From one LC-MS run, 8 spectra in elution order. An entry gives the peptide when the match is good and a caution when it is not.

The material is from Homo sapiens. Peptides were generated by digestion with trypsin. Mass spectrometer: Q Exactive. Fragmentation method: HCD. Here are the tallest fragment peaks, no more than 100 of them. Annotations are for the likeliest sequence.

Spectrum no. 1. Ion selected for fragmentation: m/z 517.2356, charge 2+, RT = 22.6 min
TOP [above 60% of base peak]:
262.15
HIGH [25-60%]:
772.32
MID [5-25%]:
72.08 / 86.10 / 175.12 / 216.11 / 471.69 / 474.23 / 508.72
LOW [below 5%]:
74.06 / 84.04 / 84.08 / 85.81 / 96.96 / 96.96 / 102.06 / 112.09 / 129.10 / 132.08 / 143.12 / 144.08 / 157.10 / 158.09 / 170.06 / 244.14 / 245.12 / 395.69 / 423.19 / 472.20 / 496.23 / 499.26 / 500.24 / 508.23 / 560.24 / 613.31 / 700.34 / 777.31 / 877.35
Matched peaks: 112.09 (immonium R-NH3) | 158.09 (y1-NH3+) | 175.12 (y1+) | 216.11 (a1+) | 244.14 (y2-H2O+) | 245.12 (y2-NH3+) | 262.15 (y2+) | 395.69 (y6++) | 474.23 (y4+) | 508.23 (p-H2O++) | 508.72 (p-NH3++) | 560.24 (b3+) | 613.31 (y5-NH3+) | 772.32 (b5+)
Rank 1: [Carbamidomethyl]-WC[Carbamidomethyl]RPDSR
Confidence: 0.90
Lower-ranked matches: none found

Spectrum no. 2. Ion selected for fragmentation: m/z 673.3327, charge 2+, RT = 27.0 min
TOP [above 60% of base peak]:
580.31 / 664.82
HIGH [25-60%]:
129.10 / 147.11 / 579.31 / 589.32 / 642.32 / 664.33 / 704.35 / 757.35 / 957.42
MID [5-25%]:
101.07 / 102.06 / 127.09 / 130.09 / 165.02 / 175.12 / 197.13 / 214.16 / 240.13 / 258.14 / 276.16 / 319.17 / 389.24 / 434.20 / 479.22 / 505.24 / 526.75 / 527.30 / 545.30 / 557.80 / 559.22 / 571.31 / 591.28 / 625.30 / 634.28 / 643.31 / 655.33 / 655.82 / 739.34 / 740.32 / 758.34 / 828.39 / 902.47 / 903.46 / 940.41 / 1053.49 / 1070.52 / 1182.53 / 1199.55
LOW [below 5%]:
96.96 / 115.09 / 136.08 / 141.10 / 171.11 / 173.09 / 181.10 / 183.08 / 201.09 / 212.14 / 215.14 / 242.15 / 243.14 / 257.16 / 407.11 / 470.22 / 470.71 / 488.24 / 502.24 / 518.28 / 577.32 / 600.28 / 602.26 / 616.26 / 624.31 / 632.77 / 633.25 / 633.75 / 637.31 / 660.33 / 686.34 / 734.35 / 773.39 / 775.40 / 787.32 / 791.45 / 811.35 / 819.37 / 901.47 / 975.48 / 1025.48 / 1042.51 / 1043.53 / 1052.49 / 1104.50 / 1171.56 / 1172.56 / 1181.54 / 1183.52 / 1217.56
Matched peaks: 101.07 (a1+) | 102.06 (immonium E) | 129.10 (y1-H2O+) | 130.09 (y1-NH3+) | 147.11 (y1+) | 173.09 (internal AE-CO) | 183.08 (internal AE-H2O) | 201.09 (internal AE) | 214.16 (a2+) | 215.14 (internal LE-CO) | 242.15 (b2+) | 243.14 (internal LE) | 258.14 (y2-H2O+) | 276.16 (y2+) | 389.24 (y3+) | 470.22 (b8-H2O++) | 470.71 (b8-NH3++) | 479.22 (b8++) | 488.24 (y8++) | 518.28 (y4+) | 526.75 (b9-H2O++) | 527.30 (b4+) | 571.31 (y5-H2O+) | 589.32 (y5+) | 591.28 (b10-H2O++) | 600.28 (b10++) | 624.31 (b5-H2O+) | 625.30 (b5-NH3+) | 642.32 (b5+) | 664.33 (p-H2O++) | 664.82 (p-NH3++) | 686.34 (y6-H2O+) | 704.35 (y6+) | 739.34 (b6-H2O+) | 740.32 (b6-NH3+) | 757.35 (b6+) | 811.35 (b7-NH3+) | 819.37 (y7+) | 828.39 (b7+) | 940.41 (b8-NH3+) | 957.42 (b8+) | 975.48 (y8+) | 1052.49 (b9-H2O+) | 1053.49 (b9-NH3+) | 1070.52 (b9+) | 1104.50 (y9+) | 1171.56 (a10+) | 1181.54 (b10-H2O+) | 1182.53 (b10-NH3+) | 1199.55 (b10+)
Rank 1: QLERDN[Deamidated]AELEK
Confidence: 0.99
Lower-ranked matches: none found

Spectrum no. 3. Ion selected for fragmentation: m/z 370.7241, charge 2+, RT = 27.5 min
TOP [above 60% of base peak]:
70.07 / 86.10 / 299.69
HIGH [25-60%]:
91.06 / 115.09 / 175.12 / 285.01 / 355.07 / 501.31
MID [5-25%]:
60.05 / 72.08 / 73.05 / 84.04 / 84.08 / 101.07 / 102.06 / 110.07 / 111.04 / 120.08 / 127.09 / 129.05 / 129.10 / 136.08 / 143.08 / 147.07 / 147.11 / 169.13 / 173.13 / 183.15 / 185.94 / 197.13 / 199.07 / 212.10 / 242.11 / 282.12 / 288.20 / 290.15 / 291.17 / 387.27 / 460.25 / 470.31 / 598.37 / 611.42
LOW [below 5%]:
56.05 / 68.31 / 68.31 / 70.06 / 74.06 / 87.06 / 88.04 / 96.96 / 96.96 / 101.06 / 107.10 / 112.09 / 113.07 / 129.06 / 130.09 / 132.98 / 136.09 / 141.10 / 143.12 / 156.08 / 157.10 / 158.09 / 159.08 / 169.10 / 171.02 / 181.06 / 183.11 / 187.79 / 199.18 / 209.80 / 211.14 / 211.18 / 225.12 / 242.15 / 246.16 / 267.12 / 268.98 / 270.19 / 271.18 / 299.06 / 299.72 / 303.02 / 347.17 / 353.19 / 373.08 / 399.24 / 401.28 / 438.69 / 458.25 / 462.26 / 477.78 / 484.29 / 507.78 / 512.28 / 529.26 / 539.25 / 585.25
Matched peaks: 70.07 (immonium P) | 72.08 (immonium V) | 86.10 (immonium L/I) | 87.06 (immonium N) | 112.09 (immonium R-NH3) | 115.09 (a2+) | 141.10 (internal AP-CO) | 143.08 (b2+) | 158.09 (y1-NH3+) | 169.10 (internal AP) | 175.12 (y1+) | 212.10 (internal PN) | 271.18 (y2-NH3+) | 288.20 (y2+) | 291.17 (y5-NH3++) | 299.69 (y5++) | 387.27 (y3+) | 484.29 (y4-NH3+) | 501.31 (y4+) | 598.37 (y5+)
Rank 1: AAPNVLR
Confidence: 0.98
Lower-ranked matches: none found

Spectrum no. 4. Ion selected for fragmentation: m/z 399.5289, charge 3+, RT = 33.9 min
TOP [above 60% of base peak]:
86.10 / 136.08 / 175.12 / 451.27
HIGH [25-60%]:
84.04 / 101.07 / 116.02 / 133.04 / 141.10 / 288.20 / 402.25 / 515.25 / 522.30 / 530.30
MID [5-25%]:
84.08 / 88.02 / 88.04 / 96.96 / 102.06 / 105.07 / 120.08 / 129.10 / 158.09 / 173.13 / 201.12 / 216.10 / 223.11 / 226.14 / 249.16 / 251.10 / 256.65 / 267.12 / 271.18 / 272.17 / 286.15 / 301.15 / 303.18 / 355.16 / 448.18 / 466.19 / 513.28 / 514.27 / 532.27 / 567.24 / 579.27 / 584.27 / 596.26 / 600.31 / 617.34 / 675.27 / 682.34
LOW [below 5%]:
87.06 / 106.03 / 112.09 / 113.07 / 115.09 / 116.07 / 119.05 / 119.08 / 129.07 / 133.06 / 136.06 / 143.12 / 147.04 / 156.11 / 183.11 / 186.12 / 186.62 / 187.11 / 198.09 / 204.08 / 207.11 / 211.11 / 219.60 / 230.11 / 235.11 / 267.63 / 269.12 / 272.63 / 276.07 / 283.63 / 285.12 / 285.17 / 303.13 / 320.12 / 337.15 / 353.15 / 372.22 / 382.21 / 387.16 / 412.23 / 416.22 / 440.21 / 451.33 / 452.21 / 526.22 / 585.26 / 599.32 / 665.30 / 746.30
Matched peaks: 84.08 (immonium K-NH3) | 86.10 (immonium L/I) | 88.04 (immonium D) | 112.09 (immonium R-NH3) | 133.04 (immonium C(cam)) | 136.08 (immonium Y) | 158.09 (y1-NH3+) | 175.12 (y1+) | 186.12 (b1+) | 207.11 (internal AY-CO) | 226.14 (y3++) | 235.11 (internal AY) | 271.18 (y2-NH3+) | 276.07 (internal DC[Carbamidomethyl]) | 288.20 (y2+) | 301.15 (b2+) | 372.22 (a3+) | 382.21 (b3-H2O+) | 451.27 (y3+) | 515.25 (b4+) | 522.30 (y4+) | 675.27 (b5+) | 682.34 (y5+)
Rank 1: [Carbamidomethyl]-KDVDC[Carbamidomethyl]AYLR
Confidence: 0.50
Lower-ranked matches: KD[Carbamidomethyl]VDC[Carbamidomethyl]AYLR (0.30); K[Carbamidomethyl]DVDC[Carbamidomethyl]AYLR (0.15)

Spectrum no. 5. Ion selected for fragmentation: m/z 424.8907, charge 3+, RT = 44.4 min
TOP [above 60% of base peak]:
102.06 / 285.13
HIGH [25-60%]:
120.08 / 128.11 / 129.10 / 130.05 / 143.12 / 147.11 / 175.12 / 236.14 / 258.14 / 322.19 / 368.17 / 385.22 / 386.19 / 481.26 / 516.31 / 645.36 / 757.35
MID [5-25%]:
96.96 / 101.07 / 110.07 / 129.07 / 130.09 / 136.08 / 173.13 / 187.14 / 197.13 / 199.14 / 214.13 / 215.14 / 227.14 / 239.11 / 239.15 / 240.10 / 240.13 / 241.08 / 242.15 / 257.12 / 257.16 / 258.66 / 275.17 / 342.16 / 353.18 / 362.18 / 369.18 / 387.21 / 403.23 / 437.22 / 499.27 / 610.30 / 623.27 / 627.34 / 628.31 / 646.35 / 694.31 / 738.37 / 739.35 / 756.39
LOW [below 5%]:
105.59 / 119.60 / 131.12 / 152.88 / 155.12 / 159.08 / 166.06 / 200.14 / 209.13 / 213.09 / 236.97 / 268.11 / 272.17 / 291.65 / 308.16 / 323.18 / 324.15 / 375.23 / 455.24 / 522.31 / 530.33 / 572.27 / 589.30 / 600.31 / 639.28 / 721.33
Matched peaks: 101.07 (immonium Q) | 102.06 (immonium E) | 110.07 (immonium H) | 120.08 (immonium F) | 129.10 (y1-H2O+) | 130.09 (y1-NH3+) | 147.11 (y1+) | 187.14 (internal TI-CO) | 197.13 (internal TI-H2O) | 215.14 (internal TI) | 239.11 (internal HT) | 242.15 (internal LQ) | 257.12 (internal QQ) | 257.16 (y2-H2O+) | 258.14 (y2-NH3+) | 258.66 (y4++) | 275.17 (y2+) | 285.13 (b2+) | 323.18 (y5++) | 368.17 (b3-H2O+) | 385.22 (y3-H2O+) | 386.19 (b3+) | 403.23 (y3+) | 481.26 (b4-H2O+) | 499.27 (b4+) | 516.31 (y4+) | 610.30 (b5-H2O+) | 627.34 (y5-H2O+) | 628.31 (b5+) | 645.36 (y5+) | 739.35 (b6-H2O+) | 756.39 (y6-H2O+) | 757.35 (b6+)
Rank 1: FHTIEELQQK
Confidence: 0.99
Lower-ranked matches: none found

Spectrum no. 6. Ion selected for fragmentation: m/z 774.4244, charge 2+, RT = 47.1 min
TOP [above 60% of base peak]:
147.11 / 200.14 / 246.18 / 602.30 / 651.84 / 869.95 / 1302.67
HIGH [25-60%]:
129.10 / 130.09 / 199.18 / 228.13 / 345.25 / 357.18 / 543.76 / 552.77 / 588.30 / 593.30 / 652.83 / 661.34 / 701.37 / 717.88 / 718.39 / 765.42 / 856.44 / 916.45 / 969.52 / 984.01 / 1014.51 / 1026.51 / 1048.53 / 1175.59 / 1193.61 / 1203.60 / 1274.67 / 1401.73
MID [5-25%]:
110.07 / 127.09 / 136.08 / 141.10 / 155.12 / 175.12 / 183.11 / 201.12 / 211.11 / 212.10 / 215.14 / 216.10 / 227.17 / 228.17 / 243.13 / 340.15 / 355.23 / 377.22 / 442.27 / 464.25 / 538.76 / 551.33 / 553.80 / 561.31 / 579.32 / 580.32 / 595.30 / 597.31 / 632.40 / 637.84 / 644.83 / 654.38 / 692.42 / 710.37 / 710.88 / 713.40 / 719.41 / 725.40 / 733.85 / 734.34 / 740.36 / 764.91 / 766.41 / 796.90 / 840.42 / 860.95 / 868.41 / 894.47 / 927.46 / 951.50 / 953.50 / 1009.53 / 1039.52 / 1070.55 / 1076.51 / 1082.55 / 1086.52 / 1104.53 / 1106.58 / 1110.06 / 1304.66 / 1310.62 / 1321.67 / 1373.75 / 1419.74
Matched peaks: 110.07 (immonium H) | 129.10 (y1-H2O+) | 130.09 (y1-NH3+) | 147.11 (y1+) | 183.11 (internal IS-H2O) | 199.18 (a2+) | 201.12 (internal IS) | 216.10 (internal QS) | 227.17 (b2+) | 228.17 (y2-H2O+) | 246.18 (y2+) | 345.25 (y3+) | 355.23 (b3+) | 442.27 (b4+) | 543.76 (b10-H2O++) | 551.33 (a5+) | 552.77 (b10++) | 553.80 (y10++) | 561.31 (b5-H2O+) | 579.32 (b5+) | 588.30 (y11-H2O++) | 593.30 (b11-H2O++) | 597.31 (y11++) | 602.30 (b11++) | 632.40 (y6+) | 651.84 (b12++) | 652.83 (y12-NH3++) | 661.34 (y12++) | 701.37 (b13++) | 717.88 (y13++) | 765.42 (p-H2O++) | 856.44 (y8+) | 916.45 (b8+) | 951.50 (y9-H2O+) | 969.52 (y9+) | 1086.52 (b10-H2O+) | 1104.53 (b10+) | 1106.58 (y10+) | 1175.59 (y11-H2O+) | 1193.61 (y11+) | 1203.60 (b11+) | 1274.67 (a12+) | 1302.67 (b12+) | 1304.66 (y12-NH3+) | 1321.67 (y12+) | 1373.75 (a13+) | 1401.73 (b13+)
Rank 1: ILQSHISDTSVVVK and a sodium ion in place of a proton (+21.982 Da), position not fixed by the fragments
Confidence: 0.90
Lower-ranked matches: none found

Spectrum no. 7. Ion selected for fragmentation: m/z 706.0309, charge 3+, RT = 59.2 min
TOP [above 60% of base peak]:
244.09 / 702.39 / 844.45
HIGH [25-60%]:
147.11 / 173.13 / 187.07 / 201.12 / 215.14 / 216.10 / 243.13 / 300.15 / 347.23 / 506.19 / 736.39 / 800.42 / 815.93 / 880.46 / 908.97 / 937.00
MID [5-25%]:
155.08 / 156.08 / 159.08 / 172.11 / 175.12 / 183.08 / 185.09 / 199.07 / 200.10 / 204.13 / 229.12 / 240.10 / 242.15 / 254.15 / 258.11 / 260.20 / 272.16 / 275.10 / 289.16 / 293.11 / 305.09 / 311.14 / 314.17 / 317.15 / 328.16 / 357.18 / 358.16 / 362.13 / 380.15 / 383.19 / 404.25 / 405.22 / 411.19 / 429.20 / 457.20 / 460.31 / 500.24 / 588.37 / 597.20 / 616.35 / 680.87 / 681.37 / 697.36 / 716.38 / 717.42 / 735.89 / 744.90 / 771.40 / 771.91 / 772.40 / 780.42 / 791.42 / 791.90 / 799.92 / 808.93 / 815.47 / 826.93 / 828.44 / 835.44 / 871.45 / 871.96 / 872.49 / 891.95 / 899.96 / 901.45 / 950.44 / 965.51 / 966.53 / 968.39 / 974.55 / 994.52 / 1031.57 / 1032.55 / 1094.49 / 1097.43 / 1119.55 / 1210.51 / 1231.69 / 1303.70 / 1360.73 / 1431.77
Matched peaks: 147.11 (y1+) | 159.08 (a2+) | 187.07 (b2+) | 260.20 (y2+) | 272.16 (a3+) | 300.15 (b3+) | 314.17 (internal LEA) | 328.16 (internal AQQ) | 347.23 (y3+) | 358.16 (internal DLE) | 411.19 (b4-H2O+) | 429.20 (b4+) | 457.20 (internal EAQQ) | 460.31 (y4+) | 500.24 (b5+) | 588.37 (y5+) | 616.35 (y10++) | 680.87 (y11++) | 681.37 (y11++ M+1) | 717.42 (y6+) | 735.89 (y12-H2O++) | 736.39 (y12-NH3++) | 744.90 (y12++) | 799.92 (y13-H2O++) | 800.42 (y13-NH3++) | 808.93 (y13++) | 835.44 (y14-H2O++) | 844.45 (y14++) | 899.96 (y15-H2O++) | 908.97 (y15++) | 965.51 (y16++) | 1031.57 (y8+) | 1231.69 (y10+) | 1360.73 (y11+)
Rank 1: ADLEAQQESLK[Carbamidomethyl]EEQLSLK
Confidence: 0.60
Lower-ranked matches: ADLEAQQESLKE[Carbamidomethyl]EQLSLK (0.10)

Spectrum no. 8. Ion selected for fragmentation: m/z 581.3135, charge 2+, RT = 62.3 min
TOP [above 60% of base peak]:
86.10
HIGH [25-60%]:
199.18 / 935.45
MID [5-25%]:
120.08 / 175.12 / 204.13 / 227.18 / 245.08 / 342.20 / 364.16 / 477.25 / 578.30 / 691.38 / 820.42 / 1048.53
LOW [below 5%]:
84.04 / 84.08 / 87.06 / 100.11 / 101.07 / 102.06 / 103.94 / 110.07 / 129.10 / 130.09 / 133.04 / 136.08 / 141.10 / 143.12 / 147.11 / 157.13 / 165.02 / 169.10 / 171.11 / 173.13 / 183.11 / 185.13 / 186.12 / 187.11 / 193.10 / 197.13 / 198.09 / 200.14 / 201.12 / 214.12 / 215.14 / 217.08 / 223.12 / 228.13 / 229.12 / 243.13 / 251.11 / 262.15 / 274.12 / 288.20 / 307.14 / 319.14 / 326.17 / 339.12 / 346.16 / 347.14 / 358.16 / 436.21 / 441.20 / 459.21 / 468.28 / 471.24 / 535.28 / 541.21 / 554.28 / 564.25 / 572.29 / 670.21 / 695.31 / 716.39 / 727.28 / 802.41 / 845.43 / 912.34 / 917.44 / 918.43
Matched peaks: no ion series assigned
Rank 1: unknown